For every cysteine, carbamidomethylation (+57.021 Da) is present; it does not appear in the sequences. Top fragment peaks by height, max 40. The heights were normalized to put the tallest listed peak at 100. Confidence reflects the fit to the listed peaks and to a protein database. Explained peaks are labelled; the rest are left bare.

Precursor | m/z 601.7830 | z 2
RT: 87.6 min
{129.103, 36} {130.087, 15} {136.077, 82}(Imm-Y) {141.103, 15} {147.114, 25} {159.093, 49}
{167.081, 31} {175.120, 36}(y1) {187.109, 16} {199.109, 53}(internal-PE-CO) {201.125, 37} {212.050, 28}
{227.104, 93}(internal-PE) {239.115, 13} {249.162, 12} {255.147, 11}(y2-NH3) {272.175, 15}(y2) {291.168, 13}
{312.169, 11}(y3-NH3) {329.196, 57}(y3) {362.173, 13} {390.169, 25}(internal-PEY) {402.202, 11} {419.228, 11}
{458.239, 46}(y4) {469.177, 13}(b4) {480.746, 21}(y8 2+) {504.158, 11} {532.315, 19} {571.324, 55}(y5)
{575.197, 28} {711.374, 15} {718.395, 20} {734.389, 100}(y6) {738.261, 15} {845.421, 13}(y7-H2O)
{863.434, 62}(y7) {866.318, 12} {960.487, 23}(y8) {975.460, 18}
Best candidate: (pyro)-QMPEYIEGPR - 0.99
Calculated monoisotopic mass: 1201.5438 Da
Share of listed intensity explained: 61%
Bond coverage: 8 of 9
Observed mass: 1201.551 Da

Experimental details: Organism(s): Bombyx mori. The sample: material: whole animal; time: egg, freshly laid (white); stage: egg. Enzyme: trypsin. Acquisition: HCD on Orbitrap Exploris 480.